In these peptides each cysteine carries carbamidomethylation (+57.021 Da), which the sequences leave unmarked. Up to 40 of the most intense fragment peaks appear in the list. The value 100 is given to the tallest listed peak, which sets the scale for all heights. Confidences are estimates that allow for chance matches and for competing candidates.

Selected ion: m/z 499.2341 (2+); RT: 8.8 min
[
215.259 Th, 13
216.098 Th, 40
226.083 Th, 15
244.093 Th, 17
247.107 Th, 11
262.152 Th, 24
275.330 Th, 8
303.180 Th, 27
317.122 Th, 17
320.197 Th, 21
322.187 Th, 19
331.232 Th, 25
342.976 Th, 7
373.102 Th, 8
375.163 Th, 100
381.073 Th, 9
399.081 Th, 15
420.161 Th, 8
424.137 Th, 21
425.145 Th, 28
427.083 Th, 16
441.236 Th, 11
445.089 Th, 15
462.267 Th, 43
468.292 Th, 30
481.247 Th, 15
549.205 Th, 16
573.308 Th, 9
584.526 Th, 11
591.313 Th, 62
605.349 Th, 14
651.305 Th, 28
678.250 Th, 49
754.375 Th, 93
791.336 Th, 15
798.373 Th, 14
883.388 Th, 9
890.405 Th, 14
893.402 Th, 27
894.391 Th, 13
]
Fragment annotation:
y2 +SR	262.152
y3 +K[Lactyl]	462.267
y4 +E	591.313
y5 +Y	754.375
b2 +NE	244.093
b2-H2O	226.083
a2	216.098
Putative peptide: NEYEK[Lactyl]SR, probability 90%
Mods: lactylation on K5
Monoisotopic mass: 996.4512 Da
Precursor mass error: +2.4 ppm
Intensity explained: 32%
Backbone bonds with an ion: 4 of 6
From protein: Kanadaptin (SLC4A1AP, Q9BWU0)
Residues: 684-690
Neutral mass: 996.454 Da
Order not fixed by the main ion series: N1-E2, S6-R7

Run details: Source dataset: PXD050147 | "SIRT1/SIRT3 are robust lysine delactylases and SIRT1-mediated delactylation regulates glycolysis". Biological source: Homo sapiens. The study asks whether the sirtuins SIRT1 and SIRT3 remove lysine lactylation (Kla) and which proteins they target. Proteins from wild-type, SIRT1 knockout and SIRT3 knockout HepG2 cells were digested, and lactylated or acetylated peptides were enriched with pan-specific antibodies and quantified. Peptides were produced with trypsin as the protease. Instrument: Q Exactive HF; fragmentation: HCD.